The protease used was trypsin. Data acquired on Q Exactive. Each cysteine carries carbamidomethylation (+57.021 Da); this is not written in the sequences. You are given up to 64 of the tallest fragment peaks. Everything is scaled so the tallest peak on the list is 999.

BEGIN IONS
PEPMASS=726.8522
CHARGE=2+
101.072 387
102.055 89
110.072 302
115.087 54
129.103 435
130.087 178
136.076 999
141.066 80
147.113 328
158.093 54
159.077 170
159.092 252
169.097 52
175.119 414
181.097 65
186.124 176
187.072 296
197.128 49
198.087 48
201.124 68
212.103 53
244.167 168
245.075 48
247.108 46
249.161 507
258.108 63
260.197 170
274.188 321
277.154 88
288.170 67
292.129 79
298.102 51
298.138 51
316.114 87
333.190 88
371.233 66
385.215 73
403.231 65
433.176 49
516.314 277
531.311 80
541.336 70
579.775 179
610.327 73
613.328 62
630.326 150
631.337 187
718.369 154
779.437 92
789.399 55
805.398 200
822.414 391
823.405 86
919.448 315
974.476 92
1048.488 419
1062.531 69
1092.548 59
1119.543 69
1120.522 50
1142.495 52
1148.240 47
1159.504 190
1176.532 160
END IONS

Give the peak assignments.
101.07 imm(Q)
102.06 imm(E)
136.08 imm(Y)
158.09 y1-17
175.12 y1
249.16 a2
258.11 QE internal
274.19 y2
277.15 b2
292.13 YQ internal
385.22 y3-18
403.23 y3
516.31 y4
579.78 y10-18^2
613.33 y5-18
631.34 y5
718.37 y6
805.40 y7
919.45 y8
1048.49 y9
1159.50 y10-17
1176.53 y10

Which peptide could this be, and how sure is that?
LYQENSSDLEVR (0.99)

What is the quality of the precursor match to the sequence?
Error in ppm: +0.4 (calculated m/z 726.8519).

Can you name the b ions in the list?
b2.